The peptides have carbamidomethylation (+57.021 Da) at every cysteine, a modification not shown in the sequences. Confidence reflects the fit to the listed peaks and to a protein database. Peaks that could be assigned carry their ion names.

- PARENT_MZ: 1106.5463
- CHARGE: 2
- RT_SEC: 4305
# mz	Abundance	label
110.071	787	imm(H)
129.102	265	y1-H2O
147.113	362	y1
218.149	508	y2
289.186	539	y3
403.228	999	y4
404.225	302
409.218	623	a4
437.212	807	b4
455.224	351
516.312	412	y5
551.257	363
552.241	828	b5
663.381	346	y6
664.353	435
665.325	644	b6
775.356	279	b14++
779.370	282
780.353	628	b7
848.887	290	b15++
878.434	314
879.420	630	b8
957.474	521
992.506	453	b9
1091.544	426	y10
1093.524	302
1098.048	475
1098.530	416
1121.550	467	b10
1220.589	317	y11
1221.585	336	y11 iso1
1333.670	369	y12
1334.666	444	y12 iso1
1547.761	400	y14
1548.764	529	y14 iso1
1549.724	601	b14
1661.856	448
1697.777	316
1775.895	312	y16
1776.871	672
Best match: LGEHN[Deamidated]IDVLEGNEQFINAAK 90%
Modifications: deamidation on N5 | Molecular formula: C96H150N26O34 | Monoisotopic mass: 2211.0808 Da | Matched intensity: 72% | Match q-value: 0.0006 | Source protein: Trypsin (P00761) | Position in protein: 58-77 | Residues whose order the peaks leave open: L1-H4, G11-Q14

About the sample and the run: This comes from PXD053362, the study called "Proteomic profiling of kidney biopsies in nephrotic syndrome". Sample from Homo sapiens. Sample details: material: laser-microdissected kidney biopsy tissue (FFPE); clinical group: idiopathic nephrotic syndrome. Enzymatic digestion was performed using trypsin. Spectra were recorded on Orbitrap Exploris 480 using HCD fragmentation.